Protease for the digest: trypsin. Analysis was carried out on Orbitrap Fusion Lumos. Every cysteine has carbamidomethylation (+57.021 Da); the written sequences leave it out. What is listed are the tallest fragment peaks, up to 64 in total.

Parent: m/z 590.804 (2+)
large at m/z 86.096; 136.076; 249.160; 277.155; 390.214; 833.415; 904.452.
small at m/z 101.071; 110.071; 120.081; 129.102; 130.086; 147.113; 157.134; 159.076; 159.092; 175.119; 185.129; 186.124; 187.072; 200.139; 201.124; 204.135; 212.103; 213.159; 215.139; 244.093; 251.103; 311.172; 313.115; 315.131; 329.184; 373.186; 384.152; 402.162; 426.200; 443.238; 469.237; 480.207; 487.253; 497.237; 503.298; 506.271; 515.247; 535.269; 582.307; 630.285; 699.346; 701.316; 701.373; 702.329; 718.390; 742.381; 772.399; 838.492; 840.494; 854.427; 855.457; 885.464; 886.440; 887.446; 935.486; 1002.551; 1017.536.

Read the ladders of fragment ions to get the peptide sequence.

The precursor ion at m/z 590.804 carries charge 2+, so its neutral mass is 1179.593 Da.

From the C-terminus, the y series, with water plus one proton (19.018) as its origin:
y1 147.113: +128.095 = K
y2 204.135: +57.022 = G
y3 390.214: +186.079 = W
y4 503.298: +113.084 = L/I
y6 718.390: +215.092 = a gap consistent with N + T, or Q + S
y7 833.415: +115.025 = D
y8 904.452: +71.037 = A
y9 1017.536: +113.084 = L/I
Last y ion to whole peptide (MH+): 163.06 = Y

Together the steps give YLAD[215.092]LWGK, with each open stretch written as its mass. Mass does not tell L from I, so L stands for either.

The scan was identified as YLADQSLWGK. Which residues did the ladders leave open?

QS accounts for the 215.092 gap (calc. 215.091).
Whole peptide: calculated 1179.592 Da, measured 1179.593.

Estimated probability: 0.99
Assigned peaks:
imm L/I 86.096
imm Q 101.071
y1-H2O 129.102
y1-NH3 130.086
imm Y 136.076
y1 147.113
internal LA-CO 157.134
internal AD-CO 159.076
imm W 159.092
internal LA 185.129
y2-H2O 186.124
internal AD 187.072
internal SL 201.124
y2 204.135
internal DQ 244.093
a2 249.160
b2 277.155
internal QSL-H2O 311.172
internal ADQ 315.131
internal QSL 329.184
y3-NH3 373.186
y3 390.214
internal ADQS 402.162
y4 503.298
y6 718.390
y7 833.415
y8-H2O 886.440
y8 904.452
y9 1017.536